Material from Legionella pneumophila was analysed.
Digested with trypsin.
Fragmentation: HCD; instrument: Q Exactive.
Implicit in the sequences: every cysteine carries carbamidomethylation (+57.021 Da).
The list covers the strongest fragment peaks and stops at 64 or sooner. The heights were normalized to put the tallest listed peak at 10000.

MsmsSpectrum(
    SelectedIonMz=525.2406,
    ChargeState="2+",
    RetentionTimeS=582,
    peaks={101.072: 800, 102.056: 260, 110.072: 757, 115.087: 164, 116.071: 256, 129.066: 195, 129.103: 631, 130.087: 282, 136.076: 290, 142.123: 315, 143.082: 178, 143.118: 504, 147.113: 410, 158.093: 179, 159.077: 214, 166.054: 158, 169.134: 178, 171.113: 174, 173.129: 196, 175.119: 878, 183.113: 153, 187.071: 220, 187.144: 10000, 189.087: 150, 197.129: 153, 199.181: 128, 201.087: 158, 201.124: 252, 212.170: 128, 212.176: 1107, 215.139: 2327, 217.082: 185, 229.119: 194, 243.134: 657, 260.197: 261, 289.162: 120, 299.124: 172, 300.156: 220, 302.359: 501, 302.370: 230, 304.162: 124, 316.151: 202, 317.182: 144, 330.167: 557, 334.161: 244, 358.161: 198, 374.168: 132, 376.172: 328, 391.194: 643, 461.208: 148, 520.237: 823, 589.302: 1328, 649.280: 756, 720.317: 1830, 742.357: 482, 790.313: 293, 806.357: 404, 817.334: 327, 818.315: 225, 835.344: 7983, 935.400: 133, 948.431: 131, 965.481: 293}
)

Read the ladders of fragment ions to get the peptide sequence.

Charge 2+ and m/z 525.2406 put the neutral mass of the precursor at 1048.467 Da.

y-ion series, C-terminus onward, starting at 19.018 (water plus a proton):
y1 175.119: +156.101 = R
y2 304.162: +129.043 = E
y3 391.194: +87.032 = S
y4 520.237: +129.043 = E
y5 649.280: +129.043 = E
y6 720.317: +71.037 = A
y7 835.344: +115.027 = D
y8 948.431: +113.087 = L/I
From the final y ion to the full peptide (MH+): 101.04 = T

b ladder as read from the N-terminus, with a proton (1.007) as the base:
b2 215.139: +214.132 = a gap that may be L/I + T (this step gives no order)
b3 330.167: +115.028 = D

The sequence assigned to this spectrum is TIDAEESER, and its computed mass is 1048.467 Da. The ladders do not distinguish L from I.

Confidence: confident
Peak annotations:
ion	m/z
y1	175.12
y2	304.16
y3	391.19
y4	520.24
y5	649.28
y6	720.32
y7	835.34
y8	948.43
b2	215.14
b3	330.17
y1-NH3	158.09
y3-NH3	374.17
y7-H2O	817.33
y7-NH3	818.32
b2-H2O	197.13
a2	187.14
DA-CO internal	159.08
DA internal	187.07
ES-CO internal	189.09
AE internal	201.09
ID-CO internal	201.12
ES internal	217.08
ID internal	229.12
IDA internal	300.16
immonium E	102.06